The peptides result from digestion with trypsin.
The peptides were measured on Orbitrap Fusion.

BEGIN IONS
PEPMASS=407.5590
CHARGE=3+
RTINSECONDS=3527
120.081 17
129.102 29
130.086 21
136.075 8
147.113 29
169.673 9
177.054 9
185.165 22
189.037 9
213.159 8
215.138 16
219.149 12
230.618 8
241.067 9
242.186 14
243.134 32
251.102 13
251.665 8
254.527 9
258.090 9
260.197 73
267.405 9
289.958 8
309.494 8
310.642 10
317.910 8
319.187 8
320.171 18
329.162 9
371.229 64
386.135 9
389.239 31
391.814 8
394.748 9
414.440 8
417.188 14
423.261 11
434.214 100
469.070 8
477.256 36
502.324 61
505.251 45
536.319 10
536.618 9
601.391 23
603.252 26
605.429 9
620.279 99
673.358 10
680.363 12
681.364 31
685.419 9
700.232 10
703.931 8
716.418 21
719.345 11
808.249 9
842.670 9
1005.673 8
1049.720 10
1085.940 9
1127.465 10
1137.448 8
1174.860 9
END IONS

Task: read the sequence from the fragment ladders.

The precursor at m/z 407.5590, charge 3+, has a neutral mass of 1219.655 Da.

y series, C-terminal end first, starting from the mass of water plus a proton (19.018):
y1 147.113: +128.095 = K
y2 260.197: +113.084 = L/I
y3 389.239: +129.042 = E
y4 502.324: +113.085 = L/I
y5 601.391: +99.067 = V
y6 716.418: +115.027 = D
From the end of the y ladder to the whole peptide (MH+): 504.24 = an unread stretch

b series read N-terminus first; origin at a proton (1.007):
b2 320.171: +319.164 = a gap that fits R + Y (order open)
b3 434.214: +114.043 = N
b4 505.251: +71.037 = A
b5 620.279: +115.028 = D
b6 719.345: +99.066 = V

Reading, N- to C-terminus: {319.164}NADVLELK (unresolved stretches are given as masses). Leu and Ile weigh the same, so both are written L.

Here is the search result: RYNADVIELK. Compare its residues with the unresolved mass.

Gap 319.164 -> RY (319.164)
Its calculated mass is 1219.656 Da, and the precursor gives 1219.655.

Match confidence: 0.99
Peak identities: 129.102 is y(1)-H2O; 130.086 is y(1)-NH3; 136.075 is immonium Y; 147.113 is y(1); 185.165 is internal VI-CO; 213.159 is internal VI; 215.138 is internal IE-CO; 242.186 is y(2)-H2O; 243.134 is internal IE; 251.665 is y(4)^2; 260.197 is y(2); 310.642 is b(5)^2; 320.171 is b(2); 371.229 is y(3)-H2O; 389.239 is y(3); 417.188 is b(3)-NH3; 434.214 is b(3); 477.256 is a(4); 502.324 is y(4); 505.251 is b(4); 601.391 is y(5); 603.252 is b(5)-NH3; 620.279 is b(5); 716.418 is y(6); 719.345 is b(6)